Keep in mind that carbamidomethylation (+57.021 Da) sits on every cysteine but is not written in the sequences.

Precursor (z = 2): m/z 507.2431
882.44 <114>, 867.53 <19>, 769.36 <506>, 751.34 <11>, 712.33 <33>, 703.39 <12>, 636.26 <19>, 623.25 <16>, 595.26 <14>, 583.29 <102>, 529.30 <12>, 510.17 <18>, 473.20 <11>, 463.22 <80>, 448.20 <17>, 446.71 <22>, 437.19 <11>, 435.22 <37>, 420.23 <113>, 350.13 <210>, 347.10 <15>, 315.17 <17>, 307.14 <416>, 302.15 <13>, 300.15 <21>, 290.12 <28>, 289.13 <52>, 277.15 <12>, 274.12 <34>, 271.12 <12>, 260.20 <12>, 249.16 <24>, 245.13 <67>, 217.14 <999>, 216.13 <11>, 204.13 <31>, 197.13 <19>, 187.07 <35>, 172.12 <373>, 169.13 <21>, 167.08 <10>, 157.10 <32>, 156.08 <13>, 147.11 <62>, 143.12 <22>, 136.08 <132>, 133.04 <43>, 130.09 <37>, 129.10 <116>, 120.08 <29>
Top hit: MIGEYICK - very high, 99%
Formula: C44H72N10O13S2
Precursor error: -0.5 ppm
Intensity explained: 80%
Backbone bonds with an ion: 7 of 7
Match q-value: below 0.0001
Order taken from the database: none
Peak annotations:
a2: 217.14
y6: 769.36
y2: 307.14
int GEY: 350.13
imm(Y): 136.08
y1-H2O: 129.10
y7: 882.44
y3: 420.23
y4: 583.29
int IGEY: 463.22
b2: 245.13
y1: 147.11
y2-H2O: 289.13
imm(C(cam)): 133.04
y1-NH3: 130.09
int GE: 187.07
int IC: 274.12
y5: 712.33
y2-NH3: 290.12
int YI-CO: 249.16
int IGE: 300.15
b3: 302.15
int YI: 277.15
y6-H2O: 751.34
int YIC: 437.19

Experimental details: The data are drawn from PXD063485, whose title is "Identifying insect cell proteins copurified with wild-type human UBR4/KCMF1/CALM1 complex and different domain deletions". The sample derives from Trichoplusia ni. Conditions of this sample: strain: High Five cells; material: purified recombinant human UBR4/KCMF1/CALM1 complex with copurified insect proteins; extract: HisTrap affinity and size-exclusion purification. The protease here was trypsin. Acquired on Orbitrap Exploris 480 with HCD.